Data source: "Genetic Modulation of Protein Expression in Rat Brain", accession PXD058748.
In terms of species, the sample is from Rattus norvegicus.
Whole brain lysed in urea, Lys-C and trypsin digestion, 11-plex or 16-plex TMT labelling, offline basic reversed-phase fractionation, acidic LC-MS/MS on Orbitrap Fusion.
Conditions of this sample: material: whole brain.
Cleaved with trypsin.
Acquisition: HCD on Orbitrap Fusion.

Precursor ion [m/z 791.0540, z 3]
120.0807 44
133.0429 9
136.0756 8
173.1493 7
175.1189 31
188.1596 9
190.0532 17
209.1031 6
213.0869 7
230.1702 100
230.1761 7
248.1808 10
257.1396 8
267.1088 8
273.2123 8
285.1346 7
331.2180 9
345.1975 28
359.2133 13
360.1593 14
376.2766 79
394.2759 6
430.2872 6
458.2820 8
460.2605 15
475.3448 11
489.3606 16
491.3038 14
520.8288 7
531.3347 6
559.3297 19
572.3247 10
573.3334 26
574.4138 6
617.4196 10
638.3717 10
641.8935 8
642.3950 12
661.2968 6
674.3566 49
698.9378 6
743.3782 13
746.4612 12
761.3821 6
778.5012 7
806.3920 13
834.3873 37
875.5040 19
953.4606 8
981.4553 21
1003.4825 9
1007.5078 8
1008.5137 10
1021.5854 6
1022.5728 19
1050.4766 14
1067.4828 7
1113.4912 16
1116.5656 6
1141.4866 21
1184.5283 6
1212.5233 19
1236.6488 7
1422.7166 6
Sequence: (tmt)-ETVDC(cam)FC(cam)AHFEEQLK(tmt)
Match probability: 0.99
Mods: a TMT 6/10/11-plex tag on the N-terminus, carbamidomethylation on C5, carbamidomethylation on C7 and a TMT 6/10/11-plex tag on K15 | Chemical formula: C98[13C]8H161N23[15N]2O32S2 | Calculated mass: 2370.1390 Da | Precursor mass error: +0.5 ppm | Share of listed intensity explained: 60% | Bonds covered: 14 of 14 | Measured neutral mass: 2370.140 Da | Residues whose order the peaks leave open: none
Marked peaks: cleaved tag = 230.1702, y1+ = 376.2766, b4+ = 674.3566, Imm-F = 120.0807, b5+ = 834.3873, b7+ = 1141.4866, b6+ = 981.4553, b8+ = 1212.5233, y6+ = 1022.5728, b3+ = 559.3297, y5+ = 875.5040, a7+ = 1113.4912, y2+ = 489.3606, b2+ = 460.2605, b1+ = 359.2133, a5+ = 806.3920, y4+ = 746.4612, y3+ = 617.4196, Imm-C(cam) = 133.0429, a1+ = 331.2180, a6+ = 953.4606, int(HF-CO) = 257.1396, int(HF) = 285.1346, a8+ = 1184.5283, int(AH) = 209.1031, a3+ = 531.3347